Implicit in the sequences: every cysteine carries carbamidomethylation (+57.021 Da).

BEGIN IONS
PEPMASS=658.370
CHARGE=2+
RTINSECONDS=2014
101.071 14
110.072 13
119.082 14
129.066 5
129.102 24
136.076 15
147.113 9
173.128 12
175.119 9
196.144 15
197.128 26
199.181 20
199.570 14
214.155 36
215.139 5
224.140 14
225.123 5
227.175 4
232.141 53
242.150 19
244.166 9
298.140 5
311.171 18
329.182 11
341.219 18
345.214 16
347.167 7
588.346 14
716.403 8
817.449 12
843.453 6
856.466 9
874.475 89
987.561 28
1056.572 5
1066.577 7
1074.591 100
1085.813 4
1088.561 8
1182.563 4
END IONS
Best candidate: QLSIGTQLKDGR [99%]
Calculated monoisotopic mass: 1314.7256 Da
Bonds covered: 9 of 11
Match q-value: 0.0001
Residues the ladder does not order: Q1-L2, L8-K9
Assignments: a1 (101.071); y1 (175.119); a2 (214.155); b2-H2O (224.140); b2-NH3 (225.123); y2 (232.141); b2 (242.150); b3-H2O (311.171); b3 (329.182); y3 (347.167); y5 (588.346); y6 (716.403); y7 (817.449); y8-H2O (856.466); y8 (874.475); y9 (987.561); y10-H2O (1056.572); y10 (1074.591)

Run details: Sample species: Schistosoma mansoni. Conditions of this sample: material: esophageal fragment; time: adult, 45 days after mouse infection. The protein sample was treated with trypsin for digestion.